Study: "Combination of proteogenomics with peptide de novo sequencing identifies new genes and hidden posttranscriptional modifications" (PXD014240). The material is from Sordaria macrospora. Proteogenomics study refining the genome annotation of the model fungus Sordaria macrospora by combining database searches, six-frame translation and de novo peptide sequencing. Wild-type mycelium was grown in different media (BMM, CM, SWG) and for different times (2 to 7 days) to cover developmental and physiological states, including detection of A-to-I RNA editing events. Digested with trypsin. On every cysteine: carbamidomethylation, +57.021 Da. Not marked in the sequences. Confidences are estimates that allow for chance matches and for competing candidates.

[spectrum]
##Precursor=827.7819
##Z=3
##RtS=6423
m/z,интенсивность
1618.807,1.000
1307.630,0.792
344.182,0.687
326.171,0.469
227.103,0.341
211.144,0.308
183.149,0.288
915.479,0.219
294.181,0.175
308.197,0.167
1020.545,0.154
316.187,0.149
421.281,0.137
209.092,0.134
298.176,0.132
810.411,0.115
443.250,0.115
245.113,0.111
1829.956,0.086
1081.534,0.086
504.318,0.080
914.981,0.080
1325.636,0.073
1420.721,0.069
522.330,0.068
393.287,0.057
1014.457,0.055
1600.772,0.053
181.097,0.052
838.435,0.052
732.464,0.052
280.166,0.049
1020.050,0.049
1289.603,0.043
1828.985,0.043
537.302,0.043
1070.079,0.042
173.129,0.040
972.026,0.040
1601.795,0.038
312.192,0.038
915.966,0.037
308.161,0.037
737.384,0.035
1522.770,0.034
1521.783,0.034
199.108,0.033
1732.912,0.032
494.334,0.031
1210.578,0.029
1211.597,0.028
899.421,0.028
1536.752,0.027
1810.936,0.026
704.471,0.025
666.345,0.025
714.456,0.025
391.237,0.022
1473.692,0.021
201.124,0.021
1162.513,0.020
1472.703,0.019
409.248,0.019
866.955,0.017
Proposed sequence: [+42.0106]-TTVVPLPLPTLPEGWTAEKDFK - 0.99
Monoisotopic mass: 2480.3203 Da | Error: +1.4 ppm | Bond coverage: 14 of 21 | From protein: J domain-containing protein (SMACR_01211, A0A8S8ZQ27) | Taxon: Sordaria macrospora | Residues whose order the peaks leave open: T1-T2, P5-L6, P7-L8, P9-T10, G14-W15, K19-D20, F21-K22
Identified fragments: 173.129: internal TV-CO, 181.097: internal PT-H2O, 183.149: internal PL-CO, 199.108: internal PT, 201.124: internal TV, 211.144: internal PL, 227.103: b2-H2O, 245.113: b2, 294.181: y2, 308.197: internal PLP, 312.192: internal LPT, 316.187: a3, 326.171: b3-H2O, 344.182: b3, 409.248: internal PLPT, 421.281: internal PLPL, 443.250: b4, 522.330: internal PLPTL, 537.302: y4, 666.345: y5, 737.384: y6, 838.435: y7, 914.981: y16 2+, 1020.050: y18 2+, 1081.534: y9, 1210.578: y10, 1289.603: y11-H2O, 1307.630: y11, 1420.721: y12, 1601.795: y14-NH3, 1618.807: y14, 1810.936: y16-H2O